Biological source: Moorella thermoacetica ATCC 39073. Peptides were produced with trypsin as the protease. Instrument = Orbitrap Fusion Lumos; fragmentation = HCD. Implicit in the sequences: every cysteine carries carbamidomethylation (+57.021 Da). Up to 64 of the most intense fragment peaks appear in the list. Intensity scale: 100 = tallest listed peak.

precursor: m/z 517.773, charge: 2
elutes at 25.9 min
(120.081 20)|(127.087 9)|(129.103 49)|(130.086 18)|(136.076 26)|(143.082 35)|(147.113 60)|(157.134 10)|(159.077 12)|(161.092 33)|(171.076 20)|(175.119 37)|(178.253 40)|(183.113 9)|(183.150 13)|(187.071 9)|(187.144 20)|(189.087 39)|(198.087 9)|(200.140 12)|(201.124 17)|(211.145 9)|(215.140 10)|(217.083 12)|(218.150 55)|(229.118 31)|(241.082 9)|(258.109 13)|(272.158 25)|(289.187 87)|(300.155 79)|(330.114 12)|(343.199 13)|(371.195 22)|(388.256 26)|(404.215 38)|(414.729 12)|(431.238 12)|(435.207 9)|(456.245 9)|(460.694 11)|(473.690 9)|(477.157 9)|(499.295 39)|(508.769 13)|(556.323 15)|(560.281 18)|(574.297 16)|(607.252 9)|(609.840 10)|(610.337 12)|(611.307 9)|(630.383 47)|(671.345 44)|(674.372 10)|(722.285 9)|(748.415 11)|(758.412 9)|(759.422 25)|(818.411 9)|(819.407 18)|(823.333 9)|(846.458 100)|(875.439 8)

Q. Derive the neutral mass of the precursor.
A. With 1.00728 as the proton mass, (m/z − 1.00728) × 2 = 1033.531 Da.

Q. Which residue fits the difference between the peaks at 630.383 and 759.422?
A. The residue matching the gap of 129.039 is glutamate (E), residue mass 129.043.

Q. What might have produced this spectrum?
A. STSEIEGIAK (very strong, 99%)

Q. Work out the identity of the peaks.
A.
147.113: y1
218.150: y2
388.256: y4
630.383: y6
759.422: y7
846.458: y8
189.087: b2
129.103: y1-H2O
130.086: y1-NH3
200.140: y2-H2O
201.124: y2-NH3
414.729: y8-H2O²⁺
171.076: b2-H2O
258.109: b3-H2O
161.092: a2
508.769: precursor-H2O²⁺
300.155: internal IEG
371.195: internal EGIA
Further peaks fit a co-eluting peptide: GTGFDGVQPR (2+), giving b2 159.077, y1 175.119, y5 556.323, y6 671.345, y7 818.411, y8 875.439